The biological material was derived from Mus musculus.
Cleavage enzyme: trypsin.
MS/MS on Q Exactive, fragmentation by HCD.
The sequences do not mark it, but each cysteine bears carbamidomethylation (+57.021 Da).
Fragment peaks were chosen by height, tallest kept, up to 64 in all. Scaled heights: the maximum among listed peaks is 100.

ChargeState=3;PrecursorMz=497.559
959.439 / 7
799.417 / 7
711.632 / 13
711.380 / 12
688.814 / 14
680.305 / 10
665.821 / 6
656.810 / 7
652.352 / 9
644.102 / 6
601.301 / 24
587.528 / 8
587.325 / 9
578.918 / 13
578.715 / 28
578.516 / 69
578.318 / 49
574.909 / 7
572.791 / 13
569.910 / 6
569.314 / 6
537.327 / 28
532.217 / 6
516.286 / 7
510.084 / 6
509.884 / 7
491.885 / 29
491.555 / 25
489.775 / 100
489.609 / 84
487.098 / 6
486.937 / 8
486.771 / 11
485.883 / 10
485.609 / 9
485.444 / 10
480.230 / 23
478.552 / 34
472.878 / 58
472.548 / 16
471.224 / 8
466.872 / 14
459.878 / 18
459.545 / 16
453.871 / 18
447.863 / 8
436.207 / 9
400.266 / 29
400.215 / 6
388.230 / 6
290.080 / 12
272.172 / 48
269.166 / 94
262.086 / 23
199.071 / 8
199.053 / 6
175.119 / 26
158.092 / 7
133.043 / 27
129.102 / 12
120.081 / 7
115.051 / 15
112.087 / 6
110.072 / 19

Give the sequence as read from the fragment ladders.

With a charge of 3+, the precursor at m/z 497.559 amounts to 1489.655 Da as a neutral molecule.

The y-ion series, read from the C-terminus, with a start of 19.018 (water plus a proton):
y1 175.119: +156.101 = R
y2 272.172: +97.053 = P
y3 400.266: +128.094 = K
y4 537.327: +137.061 = H
y5 652.352: +115.025 = D
y6 799.417: +147.065 = F
y7 959.439: +160.022 = C(+57.02)
Going from the last y ion to the whole peptide (MH+): 531.22 = a gap of unknown composition

b series, read from the N-terminus, beginning at a proton (1.007):
b2 290.080: +289.073 = a gap that fits C(+57.02) + E (order open)
b? 532.217: +242.137 = a gap that fits E + L/I, or K + N (order open)

These singly charged ions give only part of the sequence: <289.073><242.137>CFDHKPR.

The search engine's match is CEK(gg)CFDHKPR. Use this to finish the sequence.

The gap of 289.073 is C(cam)E, calculated 289.073.
The gap of 242.137 is K(gg), calculated 242.138.
Whole peptide: calculated 1489.655 Da, measured 1489.655.

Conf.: 0.99
Assigned peaks: 110.072 immonium H, 112.087 immonium R-NH3, 120.081 immonium F, 133.043 a1, 158.092 y1-NH3, 175.119 y1, 262.086 a2, 269.166 y4^2, 272.172 y2, 290.080 b2, 400.215 y6^2, 400.266 y3, 471.224 y7-H2O^2, 480.230 y7^2, 491.555 parent-H2O^3, 491.885 parent-NH3^3, 532.217 b3, 537.327 y4, 601.301 y8^2, 652.352 y5, 656.810 y9-H2O^2, 665.821 y9^2, 799.417 y6, 959.439 y7